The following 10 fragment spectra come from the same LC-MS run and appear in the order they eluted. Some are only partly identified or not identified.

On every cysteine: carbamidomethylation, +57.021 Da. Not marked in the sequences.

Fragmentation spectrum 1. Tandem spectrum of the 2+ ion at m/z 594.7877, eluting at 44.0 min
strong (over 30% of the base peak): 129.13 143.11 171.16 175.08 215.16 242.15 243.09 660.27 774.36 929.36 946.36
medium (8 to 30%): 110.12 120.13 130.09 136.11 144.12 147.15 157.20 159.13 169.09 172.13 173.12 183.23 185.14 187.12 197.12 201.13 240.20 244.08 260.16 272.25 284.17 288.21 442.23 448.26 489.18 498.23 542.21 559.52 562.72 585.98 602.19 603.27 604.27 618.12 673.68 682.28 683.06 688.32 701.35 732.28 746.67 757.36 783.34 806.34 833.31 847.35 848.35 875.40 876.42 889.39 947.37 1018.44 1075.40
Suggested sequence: LEGDNGPW(diox)LR
ID confidence: 90%
Stretches of unproven order: P7-W8
Ion assignments: [(175.08, "y1"), (215.16, "a2"), (243.09, "b2"), (288.21, "y2"), (489.18, "y3-NH3"), (585.98, "precursor-H2O++"), (603.27, "y4"), (660.27, "y5"), (774.36, "y6"), (889.39, "y7"), (929.36, "y8-NH3"), (946.36, "y8"), (947.37, "y8 M+1"), (1075.40, "y9")]

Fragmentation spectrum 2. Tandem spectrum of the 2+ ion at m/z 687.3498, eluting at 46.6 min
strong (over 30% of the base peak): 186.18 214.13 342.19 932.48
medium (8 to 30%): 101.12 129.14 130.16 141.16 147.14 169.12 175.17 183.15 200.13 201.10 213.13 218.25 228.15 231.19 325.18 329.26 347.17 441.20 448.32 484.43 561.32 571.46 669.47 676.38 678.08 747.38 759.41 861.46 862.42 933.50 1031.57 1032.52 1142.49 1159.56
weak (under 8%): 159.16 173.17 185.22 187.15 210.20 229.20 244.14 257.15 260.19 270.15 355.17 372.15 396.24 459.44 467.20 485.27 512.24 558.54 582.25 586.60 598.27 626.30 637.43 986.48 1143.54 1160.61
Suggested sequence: NVQVAN(deam)ADLTEAK
ID confidence: 98%
Stretches of unproven order: N1-V2
Ion assignments: [(129.14, "y1-H2O"), (147.14, "y1"), (186.18, "a2"), (200.13, "y2-H2O"), (214.13, "b2"), (218.25, "y2"), (325.18, "b3-NH3"), (329.26, "y3-H2O"), (342.19, "b3"), (347.17, "y3"), (441.20, "b4"), (448.32, "y4"), (467.20, "y9++"), (512.24, "b5"), (561.32, "y5"), (676.38, "y6"), (747.38, "y7"), (862.42, "y8"), (933.50, "y9"), (1032.52, "y10"), (1142.49, "y11-H2O")]

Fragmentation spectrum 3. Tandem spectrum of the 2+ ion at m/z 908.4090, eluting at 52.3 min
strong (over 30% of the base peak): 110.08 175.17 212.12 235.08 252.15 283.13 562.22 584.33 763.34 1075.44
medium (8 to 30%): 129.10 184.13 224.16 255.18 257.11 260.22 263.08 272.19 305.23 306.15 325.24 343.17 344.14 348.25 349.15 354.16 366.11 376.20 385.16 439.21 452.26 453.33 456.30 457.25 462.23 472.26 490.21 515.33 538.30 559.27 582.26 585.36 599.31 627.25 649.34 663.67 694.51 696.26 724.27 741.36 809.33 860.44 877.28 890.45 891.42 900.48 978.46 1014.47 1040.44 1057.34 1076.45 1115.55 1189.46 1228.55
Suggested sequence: DFLNHNPTNPSW(diox)ADR
ID confidence: 90%
Stretches of unproven order: D1-F2, P10-D14
Ion assignments: [(110.08, "imm. H"), (175.17, "y1"), (235.08, "a2"), (263.08, "b2"), (343.17, "y3-H2O"), (348.25, "a3"), (376.20, "b3"), (439.21, "y7++"), (462.23, "a4"), (472.26, "b4-H2O"), (490.21, "b4"), (538.30, "y9++"), (562.22, "y4-NH3"), (599.31, "a5"), (627.25, "b5"), (724.27, "b6-NH3"), (741.36, "b6"), (763.34, "y6"), (877.28, "y7"), (978.46, "y8"), (1075.44, "y9"), (1076.45, "y9 M+1"), (1189.46, "y10")]

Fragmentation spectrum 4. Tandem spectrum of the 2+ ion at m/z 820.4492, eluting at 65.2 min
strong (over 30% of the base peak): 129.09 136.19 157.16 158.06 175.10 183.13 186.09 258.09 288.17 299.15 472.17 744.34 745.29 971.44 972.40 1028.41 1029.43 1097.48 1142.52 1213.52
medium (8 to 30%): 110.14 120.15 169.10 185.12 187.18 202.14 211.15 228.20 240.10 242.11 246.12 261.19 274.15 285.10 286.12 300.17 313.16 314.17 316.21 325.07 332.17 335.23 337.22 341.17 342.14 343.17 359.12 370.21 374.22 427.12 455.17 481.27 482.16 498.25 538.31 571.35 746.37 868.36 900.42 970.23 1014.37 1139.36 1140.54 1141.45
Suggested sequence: NALQALGPEGGEITLR via the M+1 peak
ID confidence: 99%
Stretches of unproven order: N1-A2, P8-T14
Ion assignments: [(157.16, "y1-H2O"), (169.10, "b2-NH3"), (175.10, "y1"), (186.09, "b2"), (288.17, "y2"), (299.15, "b3"), (427.12, "b4"), (481.27, "b5-NH3"), (498.25, "b5"), (571.35, "y11++"), (971.44, "y9"), (1028.41, "y10")]

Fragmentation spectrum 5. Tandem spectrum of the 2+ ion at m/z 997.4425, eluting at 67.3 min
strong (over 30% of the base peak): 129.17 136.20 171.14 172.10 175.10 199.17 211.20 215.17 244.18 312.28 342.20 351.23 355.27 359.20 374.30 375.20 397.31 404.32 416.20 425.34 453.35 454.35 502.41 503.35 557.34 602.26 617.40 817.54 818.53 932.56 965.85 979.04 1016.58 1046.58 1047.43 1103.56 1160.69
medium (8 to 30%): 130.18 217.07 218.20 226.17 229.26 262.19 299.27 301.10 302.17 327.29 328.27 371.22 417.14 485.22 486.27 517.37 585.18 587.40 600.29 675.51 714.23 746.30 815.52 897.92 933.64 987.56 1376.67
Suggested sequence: EIGNGFSELN(deam)DAEDQAQR
ID confidence: 90%
Stretches of unproven order: E1-F6, S7-E8, A16-Q17
Ion assignments: [(175.10, "y1"), (215.17, "a2"), (374.30, "y3"), (397.31, "b4-NH3"), (453.35, "b5-H2O"), (485.22, "y4-NH3"), (502.41, "y4"), (600.29, "b6-H2O or y5-NH3"), (617.40, "y5"), (746.30, "y6"), (817.54, "y7"), (818.53, "y7 M+1"), (932.56, "y8"), (933.64, "y8 M+1"), (1047.43, "y9"), (1160.69, "y10"), (1376.67, "y12")]

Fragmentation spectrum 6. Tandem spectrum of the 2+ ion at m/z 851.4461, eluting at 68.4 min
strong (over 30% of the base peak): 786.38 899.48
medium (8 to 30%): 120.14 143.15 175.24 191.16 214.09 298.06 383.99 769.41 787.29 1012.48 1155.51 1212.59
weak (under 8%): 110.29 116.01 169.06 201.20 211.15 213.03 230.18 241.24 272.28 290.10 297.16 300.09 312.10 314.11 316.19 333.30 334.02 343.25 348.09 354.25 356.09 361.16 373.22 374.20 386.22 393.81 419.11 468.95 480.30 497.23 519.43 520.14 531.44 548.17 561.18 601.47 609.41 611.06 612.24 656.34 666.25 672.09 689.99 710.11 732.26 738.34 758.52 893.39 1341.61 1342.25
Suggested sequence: AAAFEGE(me)LIPASQIDR
ID confidence: 85%
Competing matches: anything else (confidence 15%)
Stretches of unproven order: P10-S12, Q13-I14
Ion assignments: [(120.14, "imm. F"), (143.15, "b2"), (175.24, "y1"), (214.09, "b3"), (290.10, "y2"), (333.30, "a4"), (343.25, "b4-H2O"), (361.16, "b4"), (386.22, "y3-NH3"), (531.44, "y4"), (769.41, "y7-NH3"), (786.38, "y7"), (787.29, "y7 M+1"), (899.48, "y8"), (1012.48, "y9"), (1155.51, "y10"), (1212.59, "y11"), (1341.61, "y12")]

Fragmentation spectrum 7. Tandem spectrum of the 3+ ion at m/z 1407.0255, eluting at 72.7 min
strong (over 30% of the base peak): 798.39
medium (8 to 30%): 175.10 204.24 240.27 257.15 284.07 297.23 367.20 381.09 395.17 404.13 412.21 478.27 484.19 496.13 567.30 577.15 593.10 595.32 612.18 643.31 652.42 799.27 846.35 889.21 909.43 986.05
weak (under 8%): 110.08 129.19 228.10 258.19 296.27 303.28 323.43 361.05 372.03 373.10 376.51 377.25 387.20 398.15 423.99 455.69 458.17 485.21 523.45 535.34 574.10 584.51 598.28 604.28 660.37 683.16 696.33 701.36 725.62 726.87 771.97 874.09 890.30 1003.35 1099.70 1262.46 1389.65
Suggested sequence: KPADAENYGNAIYIANHQNNYDM(ox)VTAANIVQPPTVTVGK via the M+1 peak
ID confidence: 70%
Competing matches: KPADAENYGNAIYIANHQNNYDM(ox)VTAAN(deam)IVQPPTVTVGK (confidence 5%); anything else (confidence 25%)
The extra dalton could be deamidation or an isotope peak.
Ion assignments for the leading candidate: [(110.08, "imm. H"), (204.24, "y2"), (297.23, "b3"), (387.20, "y4-NH3"), (395.17, "b4-NH3"), (404.13, "y4"), (412.21, "b4"), (595.32, "b6-NH3"), (604.28, "y6"), (612.18, "b6"), (701.36, "y7"), (798.39, "y8"), (799.27, "y8 M+1"), (889.21, "b8"), (890.30, "b8 M+1"), (909.43, "y9-NH3"), (986.05, "b18++"), (1389.65, "b13-H2O")]

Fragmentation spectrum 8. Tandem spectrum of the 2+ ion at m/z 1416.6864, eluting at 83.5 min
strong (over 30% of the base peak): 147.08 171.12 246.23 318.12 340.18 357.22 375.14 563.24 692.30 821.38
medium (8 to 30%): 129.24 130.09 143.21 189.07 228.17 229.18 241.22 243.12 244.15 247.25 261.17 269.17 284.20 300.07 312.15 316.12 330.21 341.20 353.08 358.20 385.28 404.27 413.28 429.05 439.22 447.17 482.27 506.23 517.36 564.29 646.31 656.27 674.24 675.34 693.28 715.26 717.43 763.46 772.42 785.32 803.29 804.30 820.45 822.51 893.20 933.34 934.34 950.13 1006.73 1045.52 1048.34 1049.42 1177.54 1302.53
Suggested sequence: AVIESENSAERDQLLENLQ(deam)EGMEVK
ID confidence: 65%
Competing matches: AVIESENSAERDQLLEN(deam)LQEGMEVK (confidence 30%)
Same sequence; the site is what is uncertain.
Ion assignments for the leading candidate: [(147.08, "y1"), (171.12, "b2"), (228.17, "y2-H2O"), (246.23, "y2"), (284.20, "b3"), (357.22, "y3-H2O"), (375.14, "y3"), (385.28, "a4"), (413.28, "b4"), (482.27, "b5-H2O"), (506.23, "y4"), (563.24, "y5"), (564.29, "y5 M+1"), (674.24, "y6-H2O"), (675.34, "y6-H2O M+1"), (692.30, "y6"), (693.28, "y6 M+1"), (715.26, "a7 or b13++"), (803.29, "y7-H2O"), (821.38, "y7"), (822.51, "y7 M+1"), (950.13, "b17++"), (1045.52, "y18++"), (1048.34, "y9"), (1177.54, "y10")]

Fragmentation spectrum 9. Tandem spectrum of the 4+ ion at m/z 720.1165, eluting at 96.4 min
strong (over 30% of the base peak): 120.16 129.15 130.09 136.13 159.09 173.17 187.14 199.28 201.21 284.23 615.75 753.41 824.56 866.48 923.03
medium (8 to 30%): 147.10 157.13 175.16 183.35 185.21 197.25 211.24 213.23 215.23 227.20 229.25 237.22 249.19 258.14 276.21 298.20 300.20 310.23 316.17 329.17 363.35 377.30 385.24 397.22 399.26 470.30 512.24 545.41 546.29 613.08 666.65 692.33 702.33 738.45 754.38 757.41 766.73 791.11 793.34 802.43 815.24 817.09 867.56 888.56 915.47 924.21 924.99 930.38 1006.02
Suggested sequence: KILDPWLYSIDSLSEWHTSSLEEK via the M+1 peak
ID confidence: 99%
Stretches of unproven order: K1-D4, Y8-I10, D11-W16, S19-E22
Ion assignments: [(129.15, "y1-H2O"), (136.13, "imm. Y"), (147.10, "y1"), (159.09, "imm. W"), (258.14, "y2-H2O"), (276.21, "y2"), (284.23, "b5++"), (377.30, "b6++"), (397.22, "y7++"), (470.30, "b4"), (615.75, "b10++"), (692.33, "y6"), (753.41, "b6"), (754.38, "b6 M+1"), (793.34, "y7"), (824.56, "y14++"), (866.48, "b7"), (867.56, "b7 M+1"), (930.38, "y8"), (1006.02, "y17++")]

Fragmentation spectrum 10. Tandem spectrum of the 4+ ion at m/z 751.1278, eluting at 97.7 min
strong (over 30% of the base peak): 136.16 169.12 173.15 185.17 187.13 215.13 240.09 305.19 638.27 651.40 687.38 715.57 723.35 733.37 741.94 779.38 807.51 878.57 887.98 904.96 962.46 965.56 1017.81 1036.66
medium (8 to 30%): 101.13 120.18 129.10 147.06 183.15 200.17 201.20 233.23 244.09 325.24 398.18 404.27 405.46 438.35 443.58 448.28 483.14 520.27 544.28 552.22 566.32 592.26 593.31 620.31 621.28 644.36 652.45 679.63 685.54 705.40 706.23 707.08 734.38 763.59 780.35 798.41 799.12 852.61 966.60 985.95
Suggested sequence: GGGRPDM(ox)AQAGGTDAAALPAALASVQGW(kyn)VSAK
ID confidence: 40%
Competing matches: anything else (confidence 60%)
Ion assignments: [(129.10, "y1-H2O"), (147.06, "y1"), (200.17, "y2-H2O"), (305.19, "y3"), (404.27, "y4"), (644.36, "b14++"), (651.40, "y6"), (652.45, "y6 M+1"), (687.38, "b7"), (715.57, "b16++"), (779.38, "y7"), (780.35, "y7 M+1"), (798.41, "b18-H2O++"), (807.51, "b18++"), (878.57, "y8"), (965.56, "y9"), (966.60, "y9 M+1"), (1036.66, "y10")]

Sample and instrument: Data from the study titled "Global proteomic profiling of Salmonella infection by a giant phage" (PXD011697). Origin (species): Salmonella phage SPN3US. Sample details: material: cells; medium: M9CA medium with glucose. The proteins had been digested by trypsin. Acquisition instrument: Orbitrap Fusion Lumos. Expect fragment mass errors of up to 0.5 m/z.